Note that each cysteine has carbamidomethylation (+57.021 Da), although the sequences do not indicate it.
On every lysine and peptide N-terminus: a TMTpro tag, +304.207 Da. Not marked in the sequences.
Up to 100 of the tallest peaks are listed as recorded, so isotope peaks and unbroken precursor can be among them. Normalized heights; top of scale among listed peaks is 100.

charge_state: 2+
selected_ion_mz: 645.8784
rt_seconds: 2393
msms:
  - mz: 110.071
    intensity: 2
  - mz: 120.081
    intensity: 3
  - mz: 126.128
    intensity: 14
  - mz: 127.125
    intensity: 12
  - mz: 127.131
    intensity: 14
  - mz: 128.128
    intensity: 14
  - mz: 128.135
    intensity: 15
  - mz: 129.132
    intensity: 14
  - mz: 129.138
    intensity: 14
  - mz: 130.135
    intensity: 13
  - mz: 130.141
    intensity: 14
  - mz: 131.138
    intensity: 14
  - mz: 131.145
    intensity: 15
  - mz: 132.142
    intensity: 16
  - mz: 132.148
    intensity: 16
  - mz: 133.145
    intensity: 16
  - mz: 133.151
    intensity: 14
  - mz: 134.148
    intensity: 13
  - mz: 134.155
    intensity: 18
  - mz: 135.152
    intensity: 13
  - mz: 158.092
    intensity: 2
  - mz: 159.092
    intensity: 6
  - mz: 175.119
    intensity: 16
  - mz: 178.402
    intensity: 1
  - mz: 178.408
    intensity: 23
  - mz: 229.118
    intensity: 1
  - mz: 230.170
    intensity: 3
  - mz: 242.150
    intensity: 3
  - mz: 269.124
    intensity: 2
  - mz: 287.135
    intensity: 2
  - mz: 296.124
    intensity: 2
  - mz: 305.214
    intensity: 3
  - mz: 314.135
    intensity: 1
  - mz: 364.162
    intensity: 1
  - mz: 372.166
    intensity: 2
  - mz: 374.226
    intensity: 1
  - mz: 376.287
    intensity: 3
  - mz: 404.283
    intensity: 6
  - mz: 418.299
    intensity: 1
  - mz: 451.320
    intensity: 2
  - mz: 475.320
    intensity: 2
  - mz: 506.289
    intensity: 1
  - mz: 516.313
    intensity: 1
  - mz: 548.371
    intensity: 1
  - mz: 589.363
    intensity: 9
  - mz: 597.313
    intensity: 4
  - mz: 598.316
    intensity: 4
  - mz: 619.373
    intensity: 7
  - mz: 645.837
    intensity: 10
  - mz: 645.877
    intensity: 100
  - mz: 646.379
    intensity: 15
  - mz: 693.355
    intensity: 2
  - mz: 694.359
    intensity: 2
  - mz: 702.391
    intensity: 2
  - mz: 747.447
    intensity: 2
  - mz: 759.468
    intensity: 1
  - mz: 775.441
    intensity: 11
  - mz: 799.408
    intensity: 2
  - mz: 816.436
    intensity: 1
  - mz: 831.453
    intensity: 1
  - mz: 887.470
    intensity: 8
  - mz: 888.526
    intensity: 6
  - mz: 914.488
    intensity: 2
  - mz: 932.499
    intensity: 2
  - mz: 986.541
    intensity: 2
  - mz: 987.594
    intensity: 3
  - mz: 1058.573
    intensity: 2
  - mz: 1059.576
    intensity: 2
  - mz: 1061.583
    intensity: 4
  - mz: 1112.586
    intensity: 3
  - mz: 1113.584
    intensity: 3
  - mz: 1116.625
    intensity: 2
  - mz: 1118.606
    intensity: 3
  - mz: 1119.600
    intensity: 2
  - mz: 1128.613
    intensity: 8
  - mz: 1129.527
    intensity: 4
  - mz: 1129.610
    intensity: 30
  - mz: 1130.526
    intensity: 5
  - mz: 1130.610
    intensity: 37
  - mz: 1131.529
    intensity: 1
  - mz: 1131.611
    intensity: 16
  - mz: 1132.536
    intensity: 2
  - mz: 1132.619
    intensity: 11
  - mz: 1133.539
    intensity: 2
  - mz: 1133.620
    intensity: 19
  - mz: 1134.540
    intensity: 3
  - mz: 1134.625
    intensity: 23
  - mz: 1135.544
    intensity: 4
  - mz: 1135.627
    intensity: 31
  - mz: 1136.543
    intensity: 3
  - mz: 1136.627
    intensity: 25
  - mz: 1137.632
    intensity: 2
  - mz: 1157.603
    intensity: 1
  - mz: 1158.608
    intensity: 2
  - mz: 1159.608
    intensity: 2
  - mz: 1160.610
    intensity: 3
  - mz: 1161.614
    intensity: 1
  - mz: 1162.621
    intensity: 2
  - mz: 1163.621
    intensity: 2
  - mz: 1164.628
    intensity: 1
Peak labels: 175.12 (y(1)) | 516.31 (y(4)) | 702.39 (y(5)) | 816.44 (y(6)) | 887.47 (y(7)) | 404.28 (b(1)) | 475.32 (b(2)) | 589.36 (b(3)) | 775.44 (b(4)) | 888.53 (b(5)) | 987.59 (b(6)) | 158.09 (y(1)-NH3) | 287.14 (y(2)-NH3) | 799.41 (y(6)-NH3) | 376.29 (a(1)) | 747.45 (a(4)) | 645.88 (p 2+) | 372.17 (ANW internal) | 159.09 (W immonium) | 305.21 (cleaved tag) | 126.13 (reporter) | 127.13 (reporter) | 127.13 (reporter) | 128.13 (reporter) | 128.14 (reporter) | 129.13 (reporter) | 129.14 (reporter) | 130.14 (reporter) | 130.14 (reporter) | 131.14 (reporter) | 131.15 (reporter) | 132.14 (reporter) | 132.15 (reporter) | 133.15 (reporter) | 133.15 (reporter) | 134.15 (reporter) | 134.16 (reporter) | 135.15 (reporter) | 646.38 (p 2+ 13C)
Interpretation: VANWLVER (prob. 0.99)
Mods: only the fixed ones
Molecular formula: C53[13C]7H96N14[15N]2O15
Monoisotopic mass: 1289.7417 Da
Mass error: +0.5 ppm
Matched intensity: 57%
Backbone bonds with an ion: 7 of 7
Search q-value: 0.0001
Organism: Homo sapiens
Neutral mass: 1289.742 Da

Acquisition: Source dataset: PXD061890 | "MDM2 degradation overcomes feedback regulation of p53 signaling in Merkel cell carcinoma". Sample origin: Homo sapiens. The protease here was trypsin. For these measurements the instrument was Orbitrap Fusion Lumos and fragmentation was done by HCD.